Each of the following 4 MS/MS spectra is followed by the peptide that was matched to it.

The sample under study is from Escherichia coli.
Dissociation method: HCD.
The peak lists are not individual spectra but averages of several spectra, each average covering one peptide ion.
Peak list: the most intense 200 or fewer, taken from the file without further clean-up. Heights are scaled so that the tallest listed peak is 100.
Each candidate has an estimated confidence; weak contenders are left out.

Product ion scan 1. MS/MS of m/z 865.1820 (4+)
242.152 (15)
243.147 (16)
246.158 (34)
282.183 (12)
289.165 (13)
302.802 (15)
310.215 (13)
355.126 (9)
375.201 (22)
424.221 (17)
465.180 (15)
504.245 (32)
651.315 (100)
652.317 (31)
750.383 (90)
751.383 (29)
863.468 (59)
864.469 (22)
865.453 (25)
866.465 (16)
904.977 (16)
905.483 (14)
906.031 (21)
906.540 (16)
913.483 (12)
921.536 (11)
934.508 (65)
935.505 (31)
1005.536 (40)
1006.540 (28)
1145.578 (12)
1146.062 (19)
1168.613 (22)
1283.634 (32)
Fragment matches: 242.152 AGL internal | 243.147 b2 | 246.158 y2 | 375.201 y3 | 465.180 WYD internal | 504.245 y4 | 651.315 y5 | 652.317 y5 isotope | 750.383 y6 | 751.383 y6 isotope | 863.468 y7 | 864.469 y7 isotope | 904.977 b18-NH3++ | 905.483 b18-NH3++ isotope | 913.483 b18++ | 934.508 y8 | 935.505 y8 isotope | 1005.536 y9 | 1006.540 y9 isotope | 1145.578 b21++ | 1146.062 b21++ isotope | 1168.613 y10 | 1283.634 y11
Best candidate: NKPDVAGLYHLVASGTTTWYDYAALVFEEAR (good)
Share of listed intensity explained: 82%
Species: Escherichia coli

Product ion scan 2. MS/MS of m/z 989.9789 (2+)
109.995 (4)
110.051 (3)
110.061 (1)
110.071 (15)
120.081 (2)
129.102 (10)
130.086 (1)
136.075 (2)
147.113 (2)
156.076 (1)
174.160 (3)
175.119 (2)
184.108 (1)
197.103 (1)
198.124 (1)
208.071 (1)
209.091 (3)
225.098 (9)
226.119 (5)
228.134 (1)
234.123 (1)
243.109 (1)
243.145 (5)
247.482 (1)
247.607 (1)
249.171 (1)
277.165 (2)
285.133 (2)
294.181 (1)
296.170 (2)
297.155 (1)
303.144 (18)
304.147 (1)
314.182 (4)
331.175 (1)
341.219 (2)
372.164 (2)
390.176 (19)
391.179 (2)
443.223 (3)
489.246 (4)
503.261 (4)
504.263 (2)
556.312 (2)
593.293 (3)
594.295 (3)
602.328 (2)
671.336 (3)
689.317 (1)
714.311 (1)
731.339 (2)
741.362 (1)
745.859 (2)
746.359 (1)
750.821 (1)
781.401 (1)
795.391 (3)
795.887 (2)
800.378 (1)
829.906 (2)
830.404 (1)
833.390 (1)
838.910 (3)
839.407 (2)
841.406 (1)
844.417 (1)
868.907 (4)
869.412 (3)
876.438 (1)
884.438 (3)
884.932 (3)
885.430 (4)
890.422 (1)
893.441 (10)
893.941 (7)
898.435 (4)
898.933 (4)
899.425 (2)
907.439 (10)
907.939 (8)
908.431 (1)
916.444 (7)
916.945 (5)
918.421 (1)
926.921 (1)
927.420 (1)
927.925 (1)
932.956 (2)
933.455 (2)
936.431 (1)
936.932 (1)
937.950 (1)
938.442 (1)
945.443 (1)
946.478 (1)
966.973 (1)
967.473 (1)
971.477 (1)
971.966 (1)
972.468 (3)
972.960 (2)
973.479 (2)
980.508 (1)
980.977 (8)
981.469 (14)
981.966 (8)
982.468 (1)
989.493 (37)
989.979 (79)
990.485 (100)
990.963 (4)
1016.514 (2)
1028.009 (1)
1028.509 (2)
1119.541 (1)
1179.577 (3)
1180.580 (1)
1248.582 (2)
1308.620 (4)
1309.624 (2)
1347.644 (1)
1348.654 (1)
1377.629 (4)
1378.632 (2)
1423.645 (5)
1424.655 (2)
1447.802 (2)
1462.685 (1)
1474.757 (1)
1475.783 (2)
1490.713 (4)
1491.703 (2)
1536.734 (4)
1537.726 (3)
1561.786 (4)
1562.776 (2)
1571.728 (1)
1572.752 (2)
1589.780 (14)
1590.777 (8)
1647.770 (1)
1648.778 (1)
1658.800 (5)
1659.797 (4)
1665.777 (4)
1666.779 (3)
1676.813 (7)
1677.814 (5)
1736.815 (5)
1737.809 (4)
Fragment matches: 110.071 Imm-H | 120.081 Imm-F | 136.075 Imm-Y | 197.103 SH-CO internal | 225.098 SH internal | 226.119 b2-NH3 | 243.145 b2 | 285.133 y2-H2O | 296.170 b3-H2O | 297.155 b3-NH3 | 303.144 y2 | 304.147 y2 isotope | 314.182 b3 | 372.164 y3-H2O | 390.176 y3 | 391.179 y3 isotope | 443.223 b4 | 489.246 y4 | 556.312 b5 | 602.328 y5 | 671.336 b6 | 689.317 b11++ | 745.859 b12++ | 746.359 b12++ isotope | 795.391 b13++ | 795.887 b13++ isotope | 800.378 b7 | 829.906 b14-H2O++ | 830.404 b14-H2O++ isotope | 833.390 y13++ | 838.910 b14++ | 839.407 b14++ isotope | 868.907 y14++ | 869.412 y14++ isotope | 898.435 b15-H2O++ | 898.933 b15-H2O++ isotope | 899.425 b15-H2O++ 2nd isotope | 907.439 b15++ | 907.939 b15++ isotope | 908.431 b15++ 2nd isotope | 932.956 y15++ | 933.455 y15++ isotope | 980.977 precursor-H2O++ | 981.469 precursor-NH3++ | 981.966 precursor-NH3++ isotope | 982.468 precursor-NH3++ 2nd isotope | 989.979 precursor++ | 990.485 precursor++ isotope | 1016.514 y8 | 1119.541 b9 | 1179.577 y9 | 1180.580 y9 isotope | 1248.582 b10 | 1308.620 y10 | 1309.624 y10 isotope | 1377.629 b11 | 1378.632 b11 isotope | 1423.645 y11 | 1424.655 y11 isotope | 1490.713 b12 | 1491.703 b12 isotope | 1536.734 y12 | 1537.726 y12 isotope | 1561.786 a13 | 1562.776 a13 isotope | 1572.752 b13-NH3 | 1589.780 b13 | 1590.777 b13 isotope | 1647.770 y13-H2O | 1648.778 y13-H2O isotope | 1658.800 b14-H2O | 1659.797 b14-H2O isotope | 1665.777 y13 | 1666.779 y13 isotope | 1676.813 b14 | 1677.814 b14 isotope | 1736.815 y14 | 1737.809 y14 isotope
Best candidate: NKAELDEYREELVSHF (firm)
Share of listed intensity explained: 72%
Species: Escherichia coli

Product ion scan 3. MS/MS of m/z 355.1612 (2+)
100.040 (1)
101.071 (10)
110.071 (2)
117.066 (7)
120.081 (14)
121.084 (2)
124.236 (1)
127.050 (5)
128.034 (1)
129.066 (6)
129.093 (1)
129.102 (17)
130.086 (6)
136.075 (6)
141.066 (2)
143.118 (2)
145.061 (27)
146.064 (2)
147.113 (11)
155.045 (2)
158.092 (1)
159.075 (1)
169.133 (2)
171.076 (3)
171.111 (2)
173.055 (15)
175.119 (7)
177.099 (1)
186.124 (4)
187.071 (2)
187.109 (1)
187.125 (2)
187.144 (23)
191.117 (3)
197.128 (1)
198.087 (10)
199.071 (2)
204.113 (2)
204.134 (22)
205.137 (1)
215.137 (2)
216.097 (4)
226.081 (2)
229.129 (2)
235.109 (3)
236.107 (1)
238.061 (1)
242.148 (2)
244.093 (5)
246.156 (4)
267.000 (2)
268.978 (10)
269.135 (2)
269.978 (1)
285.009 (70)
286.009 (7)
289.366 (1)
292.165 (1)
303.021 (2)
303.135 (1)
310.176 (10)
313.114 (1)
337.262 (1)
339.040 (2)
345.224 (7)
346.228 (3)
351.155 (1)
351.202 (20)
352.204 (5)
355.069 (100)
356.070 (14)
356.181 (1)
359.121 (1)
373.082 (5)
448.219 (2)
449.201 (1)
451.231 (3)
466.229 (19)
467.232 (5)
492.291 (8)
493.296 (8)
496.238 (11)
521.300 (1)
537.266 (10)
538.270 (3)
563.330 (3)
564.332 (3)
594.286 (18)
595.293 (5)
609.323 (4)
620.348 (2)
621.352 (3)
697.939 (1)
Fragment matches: 120.081 Imm-F | 121.084 Imm-F isotope | 129.102 y1-H2O | 130.086 y1-NH3 | 145.061 a2 | 146.064 a2 isotope | 147.113 y1 | 155.045 b2-H2O | 173.055 b2 | 186.124 y2-H2O | 187.109 y2-NH3 | 204.134 y2 | 205.137 y2 isotope | 216.097 a3 | 226.081 b3-H2O | 244.093 b3 | 269.135 y5++ | 351.202 y3 | 352.204 y3 isotope | 359.121 b4 | 448.219 y4-H2O | 449.201 y4-NH3 | 466.229 y4 | 467.232 y4 isotope | 537.266 y5 | 538.270 y5 isotope | 594.286 y6 | 595.293 y6 isotope
Best candidate: N[+0.9840]GADFGK (firm)
Share of listed intensity explained: 36%

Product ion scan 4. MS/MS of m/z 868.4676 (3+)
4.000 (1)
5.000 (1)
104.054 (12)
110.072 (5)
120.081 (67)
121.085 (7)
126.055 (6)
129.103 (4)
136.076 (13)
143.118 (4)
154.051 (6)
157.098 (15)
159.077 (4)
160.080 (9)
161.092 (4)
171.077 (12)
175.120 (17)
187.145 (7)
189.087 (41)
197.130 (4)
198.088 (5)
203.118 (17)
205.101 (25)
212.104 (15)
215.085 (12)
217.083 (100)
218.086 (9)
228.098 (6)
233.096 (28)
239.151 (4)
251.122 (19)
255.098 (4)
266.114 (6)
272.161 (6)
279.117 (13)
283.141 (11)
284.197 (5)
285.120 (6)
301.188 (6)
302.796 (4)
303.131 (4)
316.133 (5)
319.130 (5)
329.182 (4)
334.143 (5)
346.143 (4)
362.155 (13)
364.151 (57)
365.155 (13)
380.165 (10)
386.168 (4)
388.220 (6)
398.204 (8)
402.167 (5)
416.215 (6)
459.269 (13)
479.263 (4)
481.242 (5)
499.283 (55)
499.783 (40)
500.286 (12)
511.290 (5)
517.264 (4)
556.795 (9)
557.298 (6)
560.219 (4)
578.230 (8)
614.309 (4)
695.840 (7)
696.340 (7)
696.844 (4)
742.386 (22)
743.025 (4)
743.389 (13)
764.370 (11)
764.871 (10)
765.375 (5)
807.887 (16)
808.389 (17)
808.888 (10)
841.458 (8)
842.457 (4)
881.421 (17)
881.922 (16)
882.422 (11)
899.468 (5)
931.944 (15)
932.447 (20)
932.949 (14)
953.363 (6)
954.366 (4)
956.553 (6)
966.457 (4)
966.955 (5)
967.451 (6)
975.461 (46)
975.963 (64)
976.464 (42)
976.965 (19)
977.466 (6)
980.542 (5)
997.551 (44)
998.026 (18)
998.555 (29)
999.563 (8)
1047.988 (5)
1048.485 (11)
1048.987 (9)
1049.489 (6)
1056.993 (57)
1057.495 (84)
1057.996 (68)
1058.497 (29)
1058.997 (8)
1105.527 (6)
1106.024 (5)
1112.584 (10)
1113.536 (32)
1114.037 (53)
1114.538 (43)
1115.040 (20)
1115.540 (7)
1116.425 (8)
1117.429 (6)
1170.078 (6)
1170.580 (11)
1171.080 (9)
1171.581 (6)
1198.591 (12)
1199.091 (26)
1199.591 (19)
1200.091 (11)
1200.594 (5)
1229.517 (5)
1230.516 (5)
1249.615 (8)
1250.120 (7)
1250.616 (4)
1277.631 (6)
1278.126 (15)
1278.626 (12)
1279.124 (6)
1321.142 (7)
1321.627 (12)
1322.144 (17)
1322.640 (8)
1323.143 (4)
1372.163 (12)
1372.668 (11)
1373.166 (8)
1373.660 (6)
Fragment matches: 110.072 Imm-H | 120.081 Imm-F | 121.085 Imm-F isotope | 136.076 Imm-Y | 175.120 y1 | 212.104 b2 | 266.114 b3-NH3 | 283.141 b3 | 479.263 b5-H2O | 899.468 y15++ | 956.553 y7
Best candidate: NPAITLPVYEGQGAHVWHLFVVR (good)
Share of listed intensity explained: 7%